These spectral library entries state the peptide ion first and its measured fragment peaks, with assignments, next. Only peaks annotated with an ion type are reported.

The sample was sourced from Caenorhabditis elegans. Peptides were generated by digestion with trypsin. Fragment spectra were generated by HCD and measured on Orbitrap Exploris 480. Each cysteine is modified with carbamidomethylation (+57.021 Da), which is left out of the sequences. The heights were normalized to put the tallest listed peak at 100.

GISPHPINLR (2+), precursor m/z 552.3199
```
143.1172 [31] (a2)
171.1122 [17] (b2)
175.1179 [24] (y1)
207.1227 [10] (internal PH-CO)
235.1178 [36] (internal PH)
240.1327 [4] (b3-H2O)
258.1441 [6] (b3)
286.1525 [4] (b6-H2O++)
306.6943 [5] (y5++)
375.2211 [36] (y6++)
423.7483 [27] (y7++)
458.2610 [5] (y8-H2O++)
464.2598 [7] (a5)
467.2638 [16] (y8++)
492.2568 [7] (b5)
515.3271 [3] (y4)
543.3137 [6] (prec-H2O++)
612.3798 [100] (y5)
749.4351 [14] (y6)
846.4858 [28] (y7)
933.5195 [14] (y8)
```
Conf.: 0.99

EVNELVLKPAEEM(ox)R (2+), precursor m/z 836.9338
```
175.1179 [9] (y1)
201.1215 [6] (a2)
216.0988 [3] (internal NE-CO)
226.0797 [4] (internal NE-H2O)
229.1155 [5] (b2)
243.1316 [4] (internal EL)
244.0911 [19] (internal NE)
258.1528 [6] (y2-CH4SO)
322.1533 [9] (y2)
325.1480 [13] (b3-H2O)
342.2008 [5] (internal ELV)
343.1593 [14] (b3)
357.1755 [17] (internal NEL)
444.2052 [4] (a4)
454.1902 [18] (b4-H2O)
455.1792 [6] (b4-NH3)
456.2448 [9] (internal VNEL)
472.2018 [33] (b4)
557.2890 [11] (a5)
567.2747 [11] (b5-H2O)
585.2841 [39] (b5)
601.3304 [5] (y10++)
665.8552 [4] (y11++)
666.3445 [6] (b6-H2O)
667.3277 [10] (b6-NH3)
690.8746 [7] (y12-CH4SO++)
722.8710 [13] (y12++)
748.3251 [93] (y6)
780.4130 [5] (b7-NH3)
797.4355 [11] (b7)
804.9290 [100] (prec-CH4SO++)
827.9291 [19] (prec-H2O++)
828.4190 [12] (prec-NH3++)
876.4213 [36] (y7)
925.5065 [33] (y8-CH4SO)
989.4980 [50] (y8)
1024.5780 [21] (y9-CH4SO)
1088.5707 [33] (y9)
1201.6505 [11] (y10)
```
Conf.: 0.99

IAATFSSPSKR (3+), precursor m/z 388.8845
```
120.0802 [76] (imm(F))
143.0810 [15] (internal AA)
145.0964 [20] (internal AT-CO)
155.0806 [9] (internal AT-H2O)
157.1326 [62] (a2)
173.0912 [23] (internal AT)
175.1178 [39] (y1)
185.1269 [42] (b2)
221.1274 [39] (internal TF-CO)
226.1186 [12] (internal AAT-H2O)
244.1270 [13] (internal AAT)
244.1535 [12] (y4++)
249.1223 [11] (internal TF)
287.6702 [9] (y5++)
331.1852 [10] (y6++)
404.7166 [34] (y7++)
446.2360 [12] (y8-H2O++)
455.2401 [43] (y8++)
481.7532 [13] (y9-H2O++)
487.2958 [46] (y4)
490.7637 [23] (y9++)
517.2770 [12] (y10-H2O++)
526.2791 [17] (y10++)
574.3292 [38] (y5)
591.3036 [8] (b6)
644.3416 [9] (y6-NH3)
661.3597 [100] (y6)
808.4269 [66] (y7)
909.4733 [18] (y8)
```
Conf.: 0.99

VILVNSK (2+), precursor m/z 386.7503
```
129.1018 [9] (y1-H2O)
130.0857 [2] (y1-NH3)
147.1122 [8] (y1)
185.1639 [100] (a2)
199.1798 [7] (internal IL-CO)
202.0818 [4] (internal NS)
213.1585 [31] (b2)
214.1169 [2] (internal VN)
216.1350 [3] (y2-H2O)
227.1749 [4] (internal IL)
234.1440 [14] (y2)
326.2417 [3] (b3)
327.2015 [8] (internal LVN)
330.1749 [3] (y3-H2O)
331.1586 [9] (y3-NH3)
348.1860 [39] (y3)
414.2334 [3] (internal LVNS)
447.2532 [22] (y4)
560.3373 [91] (y5)
673.4194 [20] (y6)
```
Conf.: 0.99